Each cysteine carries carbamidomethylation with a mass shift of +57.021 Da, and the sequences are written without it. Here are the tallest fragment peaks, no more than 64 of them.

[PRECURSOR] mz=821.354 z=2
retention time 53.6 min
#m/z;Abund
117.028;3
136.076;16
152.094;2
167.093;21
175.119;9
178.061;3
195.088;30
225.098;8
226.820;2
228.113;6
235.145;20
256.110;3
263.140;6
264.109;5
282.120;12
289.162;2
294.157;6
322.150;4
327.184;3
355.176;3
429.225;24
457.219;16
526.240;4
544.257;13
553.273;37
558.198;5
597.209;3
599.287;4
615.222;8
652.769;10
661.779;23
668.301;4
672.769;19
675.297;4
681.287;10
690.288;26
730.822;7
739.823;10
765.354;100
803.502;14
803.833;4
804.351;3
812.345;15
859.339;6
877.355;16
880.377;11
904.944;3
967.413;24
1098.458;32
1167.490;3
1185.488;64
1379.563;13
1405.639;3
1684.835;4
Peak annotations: {"y1": 175.12, "y4": 553.27, "y5": 668.30, "y6": 765.35, "y7": 880.38, "y8": 967.41, "y9": 1098.46, "y10": 1185.49, "y11 2+": 661.78, "y12": 1379.56, "y12 2+": 690.29, "y13 2+": 739.82, "b2": 263.14, "b4": 457.22, "b5": 544.26, "b6": 675.30, "b8": 877.36, "b12 2+": 652.77, "y10-H2O": 1167.49, "y12-H2O 2+": 681.29, "y13-H2O 2+": 730.82, "b5-H2O": 526.24, "b8-H2O": 859.34, "a2": 235.15, "a4": 429.23, "precursor-H2O 2+": 812.35, "internal GH-CO": 167.09, "internal GH": 195.09, "internal HS": 225.10, "internal GHS-H2O": 264.11, "internal GHS": 282.12, "internal VGH": 294.16, "imm. Y": 136.08}
Proposed sequence: YVGHSMSDPDSQYR [99%]
PTMs: none
Formula: C69H100N20O25S
Explained intensity: 85%
Bond coverage: 12 of 13
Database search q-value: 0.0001

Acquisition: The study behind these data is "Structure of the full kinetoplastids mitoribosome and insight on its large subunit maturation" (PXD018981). Species listed for the study: Leishmania tarentolae and Trypanosoma cruzi cruzi. Protease: trypsin. The peptides were measured on Q Exactive.